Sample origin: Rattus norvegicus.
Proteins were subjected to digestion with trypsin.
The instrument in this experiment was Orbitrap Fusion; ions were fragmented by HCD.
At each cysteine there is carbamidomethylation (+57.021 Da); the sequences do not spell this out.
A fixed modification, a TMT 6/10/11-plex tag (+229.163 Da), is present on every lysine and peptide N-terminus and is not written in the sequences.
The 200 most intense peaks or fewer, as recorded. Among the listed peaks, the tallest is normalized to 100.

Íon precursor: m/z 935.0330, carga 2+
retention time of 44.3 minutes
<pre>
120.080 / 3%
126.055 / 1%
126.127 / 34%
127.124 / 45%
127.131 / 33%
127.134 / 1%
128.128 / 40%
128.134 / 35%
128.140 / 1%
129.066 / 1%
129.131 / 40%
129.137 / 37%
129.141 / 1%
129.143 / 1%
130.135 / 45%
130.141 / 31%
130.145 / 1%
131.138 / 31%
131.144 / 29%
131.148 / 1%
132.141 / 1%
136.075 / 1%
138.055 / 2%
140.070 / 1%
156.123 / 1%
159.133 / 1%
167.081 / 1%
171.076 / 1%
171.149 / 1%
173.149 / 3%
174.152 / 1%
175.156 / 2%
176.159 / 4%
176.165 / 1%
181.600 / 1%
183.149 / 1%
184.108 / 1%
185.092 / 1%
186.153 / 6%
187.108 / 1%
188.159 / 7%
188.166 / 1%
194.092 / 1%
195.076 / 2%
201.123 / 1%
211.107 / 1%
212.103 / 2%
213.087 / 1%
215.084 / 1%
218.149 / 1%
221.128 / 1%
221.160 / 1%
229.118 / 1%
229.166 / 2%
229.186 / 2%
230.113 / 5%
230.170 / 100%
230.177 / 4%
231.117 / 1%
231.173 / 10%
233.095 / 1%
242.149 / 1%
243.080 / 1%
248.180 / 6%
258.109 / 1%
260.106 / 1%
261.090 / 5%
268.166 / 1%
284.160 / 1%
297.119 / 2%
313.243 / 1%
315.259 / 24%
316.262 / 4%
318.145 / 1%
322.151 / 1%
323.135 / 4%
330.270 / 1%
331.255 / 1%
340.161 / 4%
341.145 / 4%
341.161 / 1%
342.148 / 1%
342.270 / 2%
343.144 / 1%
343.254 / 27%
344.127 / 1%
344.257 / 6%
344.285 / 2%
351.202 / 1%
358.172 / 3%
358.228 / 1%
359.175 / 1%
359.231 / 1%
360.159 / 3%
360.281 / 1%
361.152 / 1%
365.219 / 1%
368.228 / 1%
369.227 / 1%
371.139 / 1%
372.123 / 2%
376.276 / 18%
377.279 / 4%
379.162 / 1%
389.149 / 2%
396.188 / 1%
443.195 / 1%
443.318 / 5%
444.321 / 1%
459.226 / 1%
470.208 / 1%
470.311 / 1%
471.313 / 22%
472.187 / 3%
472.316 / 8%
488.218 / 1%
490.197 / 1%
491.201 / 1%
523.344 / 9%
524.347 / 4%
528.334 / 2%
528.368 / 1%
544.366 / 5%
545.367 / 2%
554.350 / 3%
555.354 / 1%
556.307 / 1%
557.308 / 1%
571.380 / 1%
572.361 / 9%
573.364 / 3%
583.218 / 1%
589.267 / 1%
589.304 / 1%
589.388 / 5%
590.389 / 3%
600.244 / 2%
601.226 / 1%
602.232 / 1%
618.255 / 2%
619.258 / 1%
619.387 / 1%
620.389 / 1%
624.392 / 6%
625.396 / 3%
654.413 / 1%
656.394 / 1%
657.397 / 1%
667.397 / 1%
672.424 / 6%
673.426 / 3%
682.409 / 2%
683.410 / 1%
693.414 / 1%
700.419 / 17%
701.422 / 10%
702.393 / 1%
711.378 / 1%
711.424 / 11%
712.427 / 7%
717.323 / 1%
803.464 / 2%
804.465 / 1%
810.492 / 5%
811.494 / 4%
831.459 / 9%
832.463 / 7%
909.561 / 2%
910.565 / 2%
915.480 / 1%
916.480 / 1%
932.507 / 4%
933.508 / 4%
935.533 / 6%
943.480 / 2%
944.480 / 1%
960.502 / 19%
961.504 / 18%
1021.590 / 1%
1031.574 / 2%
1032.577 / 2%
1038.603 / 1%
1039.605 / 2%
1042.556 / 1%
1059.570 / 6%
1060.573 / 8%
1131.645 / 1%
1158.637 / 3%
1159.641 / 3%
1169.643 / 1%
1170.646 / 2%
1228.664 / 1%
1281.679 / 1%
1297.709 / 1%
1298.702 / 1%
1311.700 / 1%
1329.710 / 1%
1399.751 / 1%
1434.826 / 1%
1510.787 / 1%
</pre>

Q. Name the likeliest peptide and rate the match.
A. IQTQMEVVSTFK, firm

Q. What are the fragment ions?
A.
imm F	120.08
reporter	126.13
reporter	127.12
reporter	127.13
reporter	127.13
reporter	128.13
reporter	128.13
reporter	128.14
reporter	129.13
reporter	129.14
reporter	129.14
reporter	129.14
reporter	130.14
reporter	130.14
reporter	130.15
reporter	131.14
reporter	131.14
reporter	131.15
reporter isotope	132.14
internal VS	187.11
internal EV-CO	201.12
internal EV-H2O	211.11
internal QT-H2O	212.10
internal EV	229.12
internal QT	230.11
tag ion	230.17
internal QT isotope	231.12
tag ion isotope	231.17
internal ME-CO	233.10
internal ME-H2O	243.08
internal QM	260.11
internal ME	261.09
a1+	315.26
a1+ isotope	316.26
internal QTQ-H2O	340.16
internal MEV-H2O	342.15
internal TQM-H2O	343.14
b1+	343.25
b1+ isotope	344.26
internal QTQ	358.17
internal QTQ isotope	359.18
internal MEV	360.16
internal TQM	361.15
internal QME-H2O	371.14
y1+	376.28
y1+ isotope	377.28
internal QME	389.15
a2+	443.32
a2+ isotope	444.32
internal MEVV	459.23
b2+	471.31
b2+ isotope	472.32
internal QMEV	488.22
internal TQME	490.20
internal TQME isotope	491.20
y2+	523.34
y2+ isotope	524.35
a3+	544.37
a3+ isotope	545.37
b3-H2O+	554.35
b3-H2O+ isotope	555.35
b3+	572.36
b3+ isotope	573.36
y3+	624.39
y3+ isotope	625.40
a4+	672.42
a4+ isotope	673.43
b4-H2O+	682.41
b4-H2O+ isotope	683.41
y4-H2O+	693.41
b4+	700.42
b4+ isotope	701.42
y4+	711.42
y4+ isotope	712.43
a5+	803.46
a5+ isotope	804.47
y5+	810.49
y5+ isotope	811.49
b5+	831.46
b5+ isotope	832.46
y6+	909.56
y6+ isotope	910.57
a6+	932.51
a6+ isotope	933.51
b6-NH3+	943.48
b6-NH3+ isotope	944.48
b6+	960.50
b6+ isotope	961.50
a7+	1031.57
a7+ isotope	1032.58
y7+	1038.60
b7+	1059.57
b7+ isotope	1060.57
b8+	1158.64
b8+ isotope	1159.64
y8+	1169.64
y9+	1297.71

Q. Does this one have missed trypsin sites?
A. None were missed.

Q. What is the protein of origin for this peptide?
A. Plasma membrane calcium-transporting ATPase 3 (Atp2b3, Q64568), residues 1111 to 1122.

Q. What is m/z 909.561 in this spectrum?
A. m/z 909.561 = y6+; the last 6 residues (VVSTFK), charge 1+.